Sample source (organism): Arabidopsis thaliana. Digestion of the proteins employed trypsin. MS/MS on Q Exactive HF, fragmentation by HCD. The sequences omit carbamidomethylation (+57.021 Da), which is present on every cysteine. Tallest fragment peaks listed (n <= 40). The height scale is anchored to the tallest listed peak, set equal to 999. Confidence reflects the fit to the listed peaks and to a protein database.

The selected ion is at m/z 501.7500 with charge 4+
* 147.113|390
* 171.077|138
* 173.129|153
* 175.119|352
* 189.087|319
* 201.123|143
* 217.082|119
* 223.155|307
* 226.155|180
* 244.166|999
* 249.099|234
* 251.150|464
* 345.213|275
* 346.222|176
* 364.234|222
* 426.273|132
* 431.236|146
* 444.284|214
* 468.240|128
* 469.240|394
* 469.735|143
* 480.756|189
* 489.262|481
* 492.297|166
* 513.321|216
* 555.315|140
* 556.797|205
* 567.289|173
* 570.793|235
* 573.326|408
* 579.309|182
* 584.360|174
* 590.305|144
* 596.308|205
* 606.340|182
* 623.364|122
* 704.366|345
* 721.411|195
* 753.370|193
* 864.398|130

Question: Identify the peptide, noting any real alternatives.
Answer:
1. HLIQNKNEYCMEVTPK (secure, 99%)

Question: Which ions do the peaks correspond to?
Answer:
ion	m/z
y1	147.113
int. VT-CO	173.129
int. VT	201.123
a2	223.155
y2-H2O	226.155
y2	244.166
b2	251.150
y3	345.213
b3-H2O	346.222
b3	364.234
y4-H2O	426.273
y4	444.284
b8++	489.262
b4	492.297
y5-H2O	555.315
b9++	570.793
y5	573.326
b5	606.340
y6	704.366
y7	864.398

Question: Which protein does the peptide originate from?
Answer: UTP--glucose-1-phosphate uridylyltransferase 1 (UGP1, P57751), residues 236 to 251; number of other genes with the same peptide: 4.

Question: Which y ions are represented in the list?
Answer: y1, y2, y3, y4, y5, y6 and y7.

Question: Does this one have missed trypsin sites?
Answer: Missed cleavage count: 1; located after K6.

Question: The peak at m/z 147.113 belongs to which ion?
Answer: It is y1 at m/z 147.113: the last residue (K), charge 1+.